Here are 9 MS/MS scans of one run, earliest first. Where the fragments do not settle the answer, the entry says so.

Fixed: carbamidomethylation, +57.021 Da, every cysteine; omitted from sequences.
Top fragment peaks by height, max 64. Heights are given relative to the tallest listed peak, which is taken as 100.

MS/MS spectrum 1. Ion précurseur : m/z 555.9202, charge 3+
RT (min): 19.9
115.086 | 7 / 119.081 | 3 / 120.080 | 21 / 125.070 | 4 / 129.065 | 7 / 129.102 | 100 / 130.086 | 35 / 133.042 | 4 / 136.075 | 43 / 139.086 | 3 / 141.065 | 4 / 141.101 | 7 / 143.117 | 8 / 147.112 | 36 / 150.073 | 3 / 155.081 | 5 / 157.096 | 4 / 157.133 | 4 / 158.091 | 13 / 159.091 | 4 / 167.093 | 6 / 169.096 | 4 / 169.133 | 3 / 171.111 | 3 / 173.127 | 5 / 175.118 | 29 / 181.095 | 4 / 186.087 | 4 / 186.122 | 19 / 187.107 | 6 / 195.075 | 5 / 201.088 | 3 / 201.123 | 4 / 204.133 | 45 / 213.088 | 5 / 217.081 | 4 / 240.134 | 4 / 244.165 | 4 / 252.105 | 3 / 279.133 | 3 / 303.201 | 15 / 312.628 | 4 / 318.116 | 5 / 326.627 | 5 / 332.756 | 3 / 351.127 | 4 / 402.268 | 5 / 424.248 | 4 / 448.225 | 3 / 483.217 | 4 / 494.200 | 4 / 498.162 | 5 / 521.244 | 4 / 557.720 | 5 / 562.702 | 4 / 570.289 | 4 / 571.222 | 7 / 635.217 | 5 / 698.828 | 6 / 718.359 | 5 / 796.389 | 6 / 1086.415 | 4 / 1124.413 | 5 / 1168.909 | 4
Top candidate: unknown

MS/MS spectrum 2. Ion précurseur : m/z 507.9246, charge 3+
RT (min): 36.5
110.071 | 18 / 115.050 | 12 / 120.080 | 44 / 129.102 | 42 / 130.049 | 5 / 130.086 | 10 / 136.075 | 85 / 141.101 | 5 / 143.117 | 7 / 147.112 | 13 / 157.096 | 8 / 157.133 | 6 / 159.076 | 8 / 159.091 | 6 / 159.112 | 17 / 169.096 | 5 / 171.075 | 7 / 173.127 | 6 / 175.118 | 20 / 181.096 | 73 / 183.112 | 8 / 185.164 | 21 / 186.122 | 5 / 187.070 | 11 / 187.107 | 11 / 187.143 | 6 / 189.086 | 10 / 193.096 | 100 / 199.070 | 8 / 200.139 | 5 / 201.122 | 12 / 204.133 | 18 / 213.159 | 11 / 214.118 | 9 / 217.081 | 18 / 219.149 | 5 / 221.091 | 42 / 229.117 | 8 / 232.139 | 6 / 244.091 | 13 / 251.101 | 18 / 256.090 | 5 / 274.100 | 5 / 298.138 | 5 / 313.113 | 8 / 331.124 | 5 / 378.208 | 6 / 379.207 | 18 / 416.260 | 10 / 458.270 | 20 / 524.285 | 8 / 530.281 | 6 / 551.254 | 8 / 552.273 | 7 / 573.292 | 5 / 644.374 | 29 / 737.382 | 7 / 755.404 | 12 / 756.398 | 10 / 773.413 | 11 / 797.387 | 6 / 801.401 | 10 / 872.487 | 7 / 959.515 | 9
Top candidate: no reliable match

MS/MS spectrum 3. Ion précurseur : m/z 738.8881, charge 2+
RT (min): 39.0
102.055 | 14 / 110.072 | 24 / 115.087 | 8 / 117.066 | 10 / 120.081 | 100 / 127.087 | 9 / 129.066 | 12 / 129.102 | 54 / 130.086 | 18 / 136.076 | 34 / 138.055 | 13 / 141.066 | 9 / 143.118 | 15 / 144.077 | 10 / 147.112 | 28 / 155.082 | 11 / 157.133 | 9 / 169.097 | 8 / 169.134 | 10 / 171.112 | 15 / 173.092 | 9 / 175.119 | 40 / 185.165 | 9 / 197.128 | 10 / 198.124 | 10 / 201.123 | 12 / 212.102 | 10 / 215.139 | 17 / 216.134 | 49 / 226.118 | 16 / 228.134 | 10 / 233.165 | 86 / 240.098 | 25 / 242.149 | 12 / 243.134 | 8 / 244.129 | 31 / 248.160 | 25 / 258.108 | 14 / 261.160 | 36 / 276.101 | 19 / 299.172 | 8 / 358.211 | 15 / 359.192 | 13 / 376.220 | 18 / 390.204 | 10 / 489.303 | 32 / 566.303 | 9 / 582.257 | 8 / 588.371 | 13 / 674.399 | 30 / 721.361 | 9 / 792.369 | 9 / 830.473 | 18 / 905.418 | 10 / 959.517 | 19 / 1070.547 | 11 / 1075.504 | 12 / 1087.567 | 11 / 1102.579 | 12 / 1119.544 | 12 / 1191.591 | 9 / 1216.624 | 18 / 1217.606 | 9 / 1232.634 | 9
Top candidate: FLEQQNQVLETK
Confidence in the match: favoured, 80%
Peaks accounted for: 102.055 E immonium, 120.081 F immonium, 129.102 y1-H2O, 130.086 y1-NH3, 147.112 y1, 233.165 a2, 248.160 y2, 261.160 b2, 359.192 y3-H2O, 390.204 b3, 959.517 y8, 1070.547 y9-NH3, 1087.567 y9, 1216.624 y10

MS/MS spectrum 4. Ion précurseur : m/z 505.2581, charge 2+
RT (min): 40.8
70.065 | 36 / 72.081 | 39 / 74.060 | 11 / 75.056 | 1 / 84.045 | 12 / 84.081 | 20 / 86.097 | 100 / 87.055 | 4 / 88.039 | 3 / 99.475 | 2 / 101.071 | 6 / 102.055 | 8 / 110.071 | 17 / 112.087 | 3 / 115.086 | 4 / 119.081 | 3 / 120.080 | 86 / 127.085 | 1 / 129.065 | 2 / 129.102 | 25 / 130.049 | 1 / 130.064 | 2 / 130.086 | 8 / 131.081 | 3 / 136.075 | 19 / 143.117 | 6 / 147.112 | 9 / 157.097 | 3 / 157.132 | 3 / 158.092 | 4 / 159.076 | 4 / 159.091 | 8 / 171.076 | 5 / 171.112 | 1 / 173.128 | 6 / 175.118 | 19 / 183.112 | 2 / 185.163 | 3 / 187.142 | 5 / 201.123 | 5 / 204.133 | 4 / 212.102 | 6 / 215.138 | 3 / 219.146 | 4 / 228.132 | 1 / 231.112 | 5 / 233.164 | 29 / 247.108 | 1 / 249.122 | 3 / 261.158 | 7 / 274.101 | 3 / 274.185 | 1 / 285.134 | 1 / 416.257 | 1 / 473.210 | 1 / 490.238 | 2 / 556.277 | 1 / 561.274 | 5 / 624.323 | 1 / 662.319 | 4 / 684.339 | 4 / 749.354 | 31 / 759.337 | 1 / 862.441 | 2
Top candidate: FLSTAWER
Confidence in the match: probable, 95%
Peaks accounted for: 74.060 T immonium, 84.045 E-H2O immonium, 86.097 L/I immonium, 102.055 E immonium, 112.087 R-NH3 immonium, 120.080 F immonium, 158.092 y1-NH3, 159.091 W immonium, 173.128 internal LS-CO, 175.118 y1, 183.112 internal LS-H2O, 201.123 internal LS, 233.164 a2, 261.158 b2, 473.210 y3-NH3, 490.238 y3, 561.274 y4, 662.319 y5, 749.354 y6, 862.441 y7

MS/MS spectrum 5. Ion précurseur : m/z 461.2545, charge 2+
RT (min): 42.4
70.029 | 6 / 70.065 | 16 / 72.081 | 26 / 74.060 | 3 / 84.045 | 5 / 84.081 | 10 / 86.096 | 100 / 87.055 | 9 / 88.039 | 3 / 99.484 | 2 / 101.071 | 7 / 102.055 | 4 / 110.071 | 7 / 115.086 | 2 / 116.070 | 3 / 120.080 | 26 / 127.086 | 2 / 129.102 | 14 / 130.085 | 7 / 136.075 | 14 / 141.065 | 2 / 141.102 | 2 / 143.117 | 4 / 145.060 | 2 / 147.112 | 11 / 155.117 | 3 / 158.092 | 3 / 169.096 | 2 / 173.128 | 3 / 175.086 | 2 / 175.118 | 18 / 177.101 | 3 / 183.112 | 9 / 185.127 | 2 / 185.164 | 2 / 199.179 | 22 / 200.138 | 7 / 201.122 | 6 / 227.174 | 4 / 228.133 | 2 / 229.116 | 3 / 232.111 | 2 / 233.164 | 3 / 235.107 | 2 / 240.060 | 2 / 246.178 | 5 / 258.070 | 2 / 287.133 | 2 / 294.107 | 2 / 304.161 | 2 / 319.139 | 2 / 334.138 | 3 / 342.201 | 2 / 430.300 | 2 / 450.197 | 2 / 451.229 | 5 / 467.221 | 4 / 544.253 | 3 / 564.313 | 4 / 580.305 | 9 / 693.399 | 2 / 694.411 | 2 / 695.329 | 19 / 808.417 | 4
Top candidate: LLDLYER
Confidence in the match: probable, 95%
Peaks accounted for: 84.045 E-H2O immonium, 86.096 L/I immonium, 88.039 D immonium, 102.055 E immonium, 136.075 Y immonium, 158.092 y1-NH3, 175.118 y1, 199.179 a2, 201.122 internal LD-CO, 227.174 b2, 229.116 internal LD, 287.133 y2-NH3, 304.161 y2, 342.201 b3, 450.197 y3-NH3, 467.221 y3, 580.305 y4, 695.329 y5, 808.417 y6

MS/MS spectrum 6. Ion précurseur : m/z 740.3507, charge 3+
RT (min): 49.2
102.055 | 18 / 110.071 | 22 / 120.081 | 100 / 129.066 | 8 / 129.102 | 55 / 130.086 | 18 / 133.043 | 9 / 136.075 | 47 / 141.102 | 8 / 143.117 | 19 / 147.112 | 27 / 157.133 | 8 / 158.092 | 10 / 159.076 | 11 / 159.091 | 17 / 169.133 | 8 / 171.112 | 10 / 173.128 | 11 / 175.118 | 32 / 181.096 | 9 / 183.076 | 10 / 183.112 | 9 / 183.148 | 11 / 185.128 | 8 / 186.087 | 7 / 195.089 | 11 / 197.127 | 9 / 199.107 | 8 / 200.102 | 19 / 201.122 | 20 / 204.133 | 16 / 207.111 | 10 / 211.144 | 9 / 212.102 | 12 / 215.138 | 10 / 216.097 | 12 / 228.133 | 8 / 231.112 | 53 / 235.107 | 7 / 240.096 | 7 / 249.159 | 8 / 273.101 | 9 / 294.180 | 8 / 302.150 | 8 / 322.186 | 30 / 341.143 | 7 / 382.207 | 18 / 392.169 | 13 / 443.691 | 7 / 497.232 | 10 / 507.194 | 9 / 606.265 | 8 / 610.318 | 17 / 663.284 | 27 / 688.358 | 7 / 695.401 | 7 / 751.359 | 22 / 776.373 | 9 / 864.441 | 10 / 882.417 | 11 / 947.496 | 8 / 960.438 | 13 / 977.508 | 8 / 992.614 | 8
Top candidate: unknown

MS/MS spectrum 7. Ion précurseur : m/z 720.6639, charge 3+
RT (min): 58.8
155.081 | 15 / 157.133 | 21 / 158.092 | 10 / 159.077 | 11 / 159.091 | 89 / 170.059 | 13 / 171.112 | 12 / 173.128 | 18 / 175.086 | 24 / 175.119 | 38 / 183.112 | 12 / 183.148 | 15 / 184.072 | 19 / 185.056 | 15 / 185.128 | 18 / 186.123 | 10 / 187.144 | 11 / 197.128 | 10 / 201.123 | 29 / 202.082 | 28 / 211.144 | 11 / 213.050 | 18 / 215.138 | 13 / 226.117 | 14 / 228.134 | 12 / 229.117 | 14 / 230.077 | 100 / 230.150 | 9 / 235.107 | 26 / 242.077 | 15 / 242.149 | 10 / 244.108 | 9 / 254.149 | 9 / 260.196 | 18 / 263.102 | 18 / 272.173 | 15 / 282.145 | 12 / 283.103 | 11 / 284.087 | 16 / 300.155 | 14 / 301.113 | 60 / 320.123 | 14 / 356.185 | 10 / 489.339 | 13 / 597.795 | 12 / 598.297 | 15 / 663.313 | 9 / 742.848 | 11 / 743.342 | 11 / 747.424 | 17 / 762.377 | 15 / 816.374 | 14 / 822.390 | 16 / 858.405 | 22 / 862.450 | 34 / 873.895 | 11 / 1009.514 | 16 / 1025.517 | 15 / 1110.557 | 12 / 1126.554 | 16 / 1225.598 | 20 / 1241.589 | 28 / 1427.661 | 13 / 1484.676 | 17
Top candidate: unidentified

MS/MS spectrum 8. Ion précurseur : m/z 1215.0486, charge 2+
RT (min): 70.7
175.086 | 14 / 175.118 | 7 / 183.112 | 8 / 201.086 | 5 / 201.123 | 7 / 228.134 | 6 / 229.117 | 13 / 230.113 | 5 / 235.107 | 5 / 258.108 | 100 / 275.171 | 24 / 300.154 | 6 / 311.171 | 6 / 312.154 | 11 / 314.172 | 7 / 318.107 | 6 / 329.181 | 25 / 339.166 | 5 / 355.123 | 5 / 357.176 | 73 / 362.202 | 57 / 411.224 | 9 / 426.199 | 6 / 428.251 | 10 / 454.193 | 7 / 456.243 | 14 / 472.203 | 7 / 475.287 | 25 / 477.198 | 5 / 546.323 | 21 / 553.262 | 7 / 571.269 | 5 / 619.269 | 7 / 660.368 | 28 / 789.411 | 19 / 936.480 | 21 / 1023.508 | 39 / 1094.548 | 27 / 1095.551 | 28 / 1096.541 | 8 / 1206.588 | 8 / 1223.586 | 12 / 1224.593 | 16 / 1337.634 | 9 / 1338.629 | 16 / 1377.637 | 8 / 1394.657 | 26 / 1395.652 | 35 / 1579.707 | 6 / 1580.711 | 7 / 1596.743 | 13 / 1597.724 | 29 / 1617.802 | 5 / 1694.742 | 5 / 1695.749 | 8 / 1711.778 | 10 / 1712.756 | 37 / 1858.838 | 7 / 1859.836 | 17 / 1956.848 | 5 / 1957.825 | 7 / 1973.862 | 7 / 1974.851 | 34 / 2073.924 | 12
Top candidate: not identified

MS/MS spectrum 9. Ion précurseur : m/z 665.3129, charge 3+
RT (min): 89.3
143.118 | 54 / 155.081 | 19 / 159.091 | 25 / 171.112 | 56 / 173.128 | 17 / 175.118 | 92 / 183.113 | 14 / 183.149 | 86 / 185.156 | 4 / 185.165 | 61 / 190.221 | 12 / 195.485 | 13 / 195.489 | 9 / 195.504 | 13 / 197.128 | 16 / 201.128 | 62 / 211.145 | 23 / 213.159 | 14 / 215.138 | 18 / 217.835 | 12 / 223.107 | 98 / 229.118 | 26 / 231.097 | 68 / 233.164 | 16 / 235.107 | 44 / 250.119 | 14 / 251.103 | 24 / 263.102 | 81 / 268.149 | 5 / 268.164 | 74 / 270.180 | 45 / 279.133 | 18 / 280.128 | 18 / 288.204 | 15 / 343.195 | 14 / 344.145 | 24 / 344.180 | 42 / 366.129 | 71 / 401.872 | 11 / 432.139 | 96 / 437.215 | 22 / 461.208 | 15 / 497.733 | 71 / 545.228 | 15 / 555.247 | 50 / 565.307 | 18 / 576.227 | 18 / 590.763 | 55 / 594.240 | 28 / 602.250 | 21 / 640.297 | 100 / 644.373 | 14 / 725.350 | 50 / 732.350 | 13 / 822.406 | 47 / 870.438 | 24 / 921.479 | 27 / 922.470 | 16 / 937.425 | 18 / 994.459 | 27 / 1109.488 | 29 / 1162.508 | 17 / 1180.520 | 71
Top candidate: none found

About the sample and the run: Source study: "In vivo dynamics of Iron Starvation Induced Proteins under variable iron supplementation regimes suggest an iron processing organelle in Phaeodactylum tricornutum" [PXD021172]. The sample analysed here came from Phaeodactylum tricornutum. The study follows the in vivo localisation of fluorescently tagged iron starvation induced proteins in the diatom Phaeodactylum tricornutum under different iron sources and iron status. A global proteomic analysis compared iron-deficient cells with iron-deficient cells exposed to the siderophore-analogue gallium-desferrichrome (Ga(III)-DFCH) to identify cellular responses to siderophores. Experimental condition: material: cells. Digest: trypsin. The data come from Q Exactive Plus.